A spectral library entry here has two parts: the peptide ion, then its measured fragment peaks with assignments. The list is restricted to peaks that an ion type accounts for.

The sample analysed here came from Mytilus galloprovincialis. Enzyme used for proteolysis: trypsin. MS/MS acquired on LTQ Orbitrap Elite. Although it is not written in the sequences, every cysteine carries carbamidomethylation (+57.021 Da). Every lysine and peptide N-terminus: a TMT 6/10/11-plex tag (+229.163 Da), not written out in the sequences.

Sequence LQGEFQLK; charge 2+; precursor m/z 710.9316
120.081 10 imm(F)
230.170 100 tag ion
315.259 22 a1+
343.254 25 b1+
376.275 30 y1+
443.315 4 a2+
471.312 13 b2+
489.359 11 y2+
528.331 5 b3+
600.390 5 y3-NH3+
617.421 10 y3+
629.380 11 a4+
657.376 25 b4+
764.487 11 y4+
776.453 11 a5+
804.445 18 b5+
893.521 3 y5+
904.505 6 a6+
932.502 27 b6+
950.547 20 y6+
1045.580 12 b7+
1061.575 7 y7-NH3+
1078.608 15 y7+
Estimated confidence: very strong, 99%